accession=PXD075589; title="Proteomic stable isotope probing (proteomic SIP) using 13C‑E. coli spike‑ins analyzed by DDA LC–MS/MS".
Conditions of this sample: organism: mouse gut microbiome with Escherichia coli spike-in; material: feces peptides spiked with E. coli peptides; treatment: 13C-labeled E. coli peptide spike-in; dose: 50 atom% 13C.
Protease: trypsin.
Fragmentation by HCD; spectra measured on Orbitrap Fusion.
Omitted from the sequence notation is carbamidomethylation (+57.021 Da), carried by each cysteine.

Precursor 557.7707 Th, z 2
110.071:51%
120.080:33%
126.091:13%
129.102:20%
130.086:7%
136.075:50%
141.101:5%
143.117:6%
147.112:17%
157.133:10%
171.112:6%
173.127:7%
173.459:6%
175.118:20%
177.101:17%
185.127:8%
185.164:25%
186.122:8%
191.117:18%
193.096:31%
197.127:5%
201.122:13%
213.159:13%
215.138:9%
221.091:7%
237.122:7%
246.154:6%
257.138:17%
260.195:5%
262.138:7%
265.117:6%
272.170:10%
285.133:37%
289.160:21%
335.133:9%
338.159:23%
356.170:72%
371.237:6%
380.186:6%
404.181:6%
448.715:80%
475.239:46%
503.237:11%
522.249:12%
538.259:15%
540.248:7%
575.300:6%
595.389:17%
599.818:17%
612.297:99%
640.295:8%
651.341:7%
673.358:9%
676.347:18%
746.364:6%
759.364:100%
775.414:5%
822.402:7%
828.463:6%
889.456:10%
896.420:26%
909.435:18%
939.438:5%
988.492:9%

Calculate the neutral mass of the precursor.
The m/z less the proton mass (1.00728), all multiplied by 2, is 1113.527 Da.

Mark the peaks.
175.118: y1 +R, 289.160: y3 +GG, 475.239: y4 +W, 612.297: y5 +H, 759.364: y6 +F, 380.186: y6^2, 896.420: y7 +H, 448.715: y7^2, 522.249: y8^2 +F, 356.170: b3 +AFH, 503.237: b4 +F, 640.295: b5 +H, 338.159: b3-H2O, 191.117: a2, 257.138: int(FH-CO), 285.133: int(FH), 110.071: imm. H, 120.080: imm. F

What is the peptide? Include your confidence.
AFHFHWGGR
Probability correct: 0.99
Alternatives: n/a

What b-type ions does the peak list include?
b3, b4 and b5.

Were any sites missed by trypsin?
There are none.

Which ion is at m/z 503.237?
m/z 503.237: b4, the first 4 residues (AFHF), charge 1+.